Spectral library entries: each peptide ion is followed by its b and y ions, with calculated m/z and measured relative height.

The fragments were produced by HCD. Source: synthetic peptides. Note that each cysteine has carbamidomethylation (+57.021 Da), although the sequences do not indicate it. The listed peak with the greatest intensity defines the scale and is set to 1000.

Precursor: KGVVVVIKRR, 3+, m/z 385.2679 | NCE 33
175.12 (350) <y1>, 186.12 (30) <b2>, 285.19 (10) <b3>, 286.70 (20) <y4^2>, 331.22 (30) <y2>,
336.24 (60) <y5^2>, 384.26 (10) <b4>, 385.77 (150) <y6^2>, 435.31 (210) <y7^2>, 459.32 (50) <y3>,
483.33 (20) <b5>, 484.84 (150) <y8^2>, 513.35 (1000) <y9^2>, 572.40 (70) <y4>, 671.47 (80) <y5>,
770.54 (70) <y6>, 869.60 (50) <y7>

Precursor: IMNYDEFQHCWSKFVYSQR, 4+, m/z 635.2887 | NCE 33
175.12 (320) <y1>, 245.13 (410) <b2>, 303.18 (60) <y2>, 359.17 (50) <b3>, 390.21 (310) <y3>,
553.27 (1000) <y4>, 652.34 (820) <y5>, 680.83 (200) <y10^2>, 727.33 (250) <y16^3>, 749.36 (570) <y11^2>,
765.34 (210) <y17^3>, 799.41 (1000) <y6>, 813.39 (260) <y12^2>, 886.92 (430) <y13^2>, 927.50 (240) <y7>,
951.44 (360) <y14^2>, 1008.95 (990) <y15^2>, 1014.54 (260) <y8>, 1090.49 (360) <y16^2>, 1200.62 (250) <y9>,
1360.65 (100) <y10>

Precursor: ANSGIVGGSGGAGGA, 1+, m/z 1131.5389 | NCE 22
389.18 (30) <y6>, 443.22 (60) <b5>, 476.21 (50) <y7>, 533.23 (210) <y8>, 542.29 (90) <b6>,
590.25 (1000) <y9>, 599.31 (40) <b7>, 656.34 (80) <b8>, 689.32 (470) <y10>, 743.37 (210) <b9>,
800.39 (90) <b10>, 802.41 (50) <y11>, 857.41 (120) <b11>, 859.43 (110) <y12>, 928.45 (440) <b12>,
946.46 (190) <y13>, 985.47 (200) <b13>, 1042.49 (170) <b14>, 1060.50 (40) <y14>

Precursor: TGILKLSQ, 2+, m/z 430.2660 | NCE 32
147.08 (580) <y1>, 159.08 (410) <b2>, 234.11 (330) <y2>, 272.16 (240) <b3>, 347.19 (160) <y3>,
475.29 (540) <y4>, 588.37 (1000) <y5>, 701.46 (130) <y6>, 758.48 (200) <y7>

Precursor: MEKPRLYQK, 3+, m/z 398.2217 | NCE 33
147.11 (400) <y1>, 261.09 (120) <b2>, 275.17 (50) <y2>, 321.67 (30) <b5^2>, 354.21 (20) <y5^2>,
378.22 (10) <b6^2>, 402.74 (530) <y6^2>, 438.23 (50) <y3>, 459.75 (30) <b7^2>, 466.79 (410) <y7^2>,
531.31 (400) <y8^2>, 551.32 (30) <y4>, 642.34 (30) <b5>, 707.42 (40) <y5>, 755.42 (10) <b6>,
804.47 (1000) <y6>, 918.49 (30) <b7>

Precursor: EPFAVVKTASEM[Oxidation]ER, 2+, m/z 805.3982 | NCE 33
175.12 (437) <y1>, 227.10 (169) <b2>, 304.16 (56) <y2>, 374.17 (113) <b3>, 445.21 (423) <b4>,
451.20 (99) <y3>, 484.23 (127) <y8^2>, 533.76 (70) <y9^2>, 544.28 (591) <b5>, 580.24 (42) <y4>,
583.30 (56) <y10^2>, 618.82 (183) <y11^2>, 643.34 (197) <b6>, 667.27 (197) <y5>, 692.35 (113) <y12^2>,
738.31 (352) <y6>, 740.88 (296) <y13^2>, 771.44 (42) <b7>, 839.36 (887) <y7>, 967.45 (1000) <y8>,
1066.52 (774) <y9>, 1165.59 (296) <y10>, 1236.63 (113) <y11>, 1383.69 (85) <y12>

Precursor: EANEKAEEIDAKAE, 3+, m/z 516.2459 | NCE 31
148.06 (150) <y1>, 201.09 (100) <b2>, 219.10 (60) <y2>, 267.13 (30) <y5^2>, 315.13 (10) <b3>,
323.67 (110) <y6^2>, 347.19 (190) <y3>, 388.20 (20) <y7^2>, 418.23 (340) <y4>, 451.20 (40) <b8^2>,
533.26 (1000) <y5>, 552.28 (90) <y10^2>, 572.27 (30) <b5>, 616.80 (40) <y11^2>, 643.30 (20) <b6>,
646.34 (220) <y6>, 664.82 (30) <b12^2>, 673.83 (180) <y12^2>, 709.34 (50) <y13^2>, 772.35 (40) <b7>,
775.38 (220) <y7>, 901.39 (90) <b8>, 904.43 (40) <y8>, 975.46 (40) <y9>

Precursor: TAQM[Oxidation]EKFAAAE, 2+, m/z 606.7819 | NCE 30
148.06 (970) <y1>, 173.09 (330) <b2>, 219.10 (1000) <y2>, 290.13 (120) <y3>, 301.15 (140) <b3>,
353.17 (10) <b6^2>, 361.17 (40) <y4>, 426.70 (40) <b7^2>, 448.19 (90) <b4>, 462.22 (170) <b8^2>,
497.74 (240) <b9^2>, 508.24 (40) <y5>, 520.74 (240) <y9^2>, 533.26 (90) <b10^2>, 556.26 (30) <y10^2>,
577.23 (150) <b5>, 636.34 (120) <y6>, 705.32 (70) <b6>, 765.38 (230) <y7>, 852.39 (100) <b7>,
912.41 (260) <y8>, 923.43 (250) <b8>, 994.47 (360) <b9>, 1040.47 (70) <y9>, 1065.50 (110) <b10>

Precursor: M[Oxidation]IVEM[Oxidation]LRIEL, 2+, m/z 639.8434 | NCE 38
132.10 (179) <y1>, 261.13 (857) <b2>, 360.20 (536) <b3>, 453.23 (36) <b7^2>, 489.24 (71) <b4>,
530.33 (428) <y4>, 643.41 (464) <y5>, 790.45 (322) <y6>, 905.46 (143) <b7>, 919.49 (786) <y7>,
1018.56 (1000) <y8>, 1131.64 (71) <y9>

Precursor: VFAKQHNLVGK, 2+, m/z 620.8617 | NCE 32
147.11 (180) <y1>, 204.13 (1000) <y2>, 247.14 (600) <b2>, 303.20 (370) <y3>, 318.18 (130) <b3>,
356.20 (10) <b6^2>, 413.22 (340) <b7^2>, 416.29 (90) <y4>, 446.28 (50) <b4>, 462.27 (240) <y8^2>,
469.76 (340) <b8^2>, 497.79 (610) <y9^2>, 519.30 (110) <b9^2>, 530.33 (200) <y5>, 547.81 (40) <b10^2>,
571.33 (640) <y10^2>, 574.33 (140) <b5>, 667.39 (350) <y6>, 711.39 (110) <b6>, 795.45 (330) <y7>,
825.44 (80) <b7>, 923.54 (220) <y8>, 938.52 (250) <b8>, 994.58 (460) <y9>, 1037.59 (280) <b9>,
1094.61 (50) <b10>, 1141.65 (40) <y10>

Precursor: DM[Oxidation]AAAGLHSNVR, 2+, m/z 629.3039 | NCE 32
175.12 (130) <y1>, 263.07 (770) <b2>, 274.19 (40) <y2>, 334.11 (820) <b3>, 363.21 (20) <y6^2>,
388.23 (80) <y3>, 391.72 (110) <y7^2>, 405.14 (310) <b4>, 427.24 (220) <y8^2>, 462.75 (250) <y9^2>,
475.26 (390) <y4>, 476.18 (60) <b5>, 498.27 (360) <y10^2>, 533.20 (70) <b6>, 571.79 (110) <y11^2>,
612.32 (670) <y5>, 646.29 (30) <b7>, 725.41 (180) <y6>, 782.43 (990) <y7>, 853.46 (1000) <y8>,
870.38 (10) <b9>, 924.50 (540) <y9>, 984.42 (10) <b10>, 995.54 (540) <y10>, 1083.49 (10) <b11>

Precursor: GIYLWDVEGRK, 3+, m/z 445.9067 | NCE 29
147.11 (30) <y1>, 171.11 (210) <b2>, 294.68 (70) <y5^2>, 334.18 (70) <b3>, 352.19 (40) <y6^2>,
360.24 (210) <y3>, 445.23 (650) <y7^2>, 489.28 (350) <y4>, 501.77 (360) <y8^2>, 583.30 (350) <y9^2>,
588.35 (510) <y5>, 703.37 (910) <y6>, 889.45 (1000) <y7>, 1002.54 (80) <y8>

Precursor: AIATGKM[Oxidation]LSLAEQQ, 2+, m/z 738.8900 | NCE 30
147.08 (1000) <y1>, 185.13 (582) <b2>, 256.17 (218) <b3>, 275.14 (563) <y2>, 357.21 (255) <b4>,
404.18 (73) <y3>, 445.24 (109) <b9^2>, 475.21 (146) <y4>, 501.79 (73) <b10^2>, 537.30 (73) <b11^2>,
689.37 (127) <b7>, 802.45 (164) <b8>, 889.48 (255) <b9>, 1002.57 (236) <b10>, 1073.60 (273) <b11>,
1202.64 (218) <b12>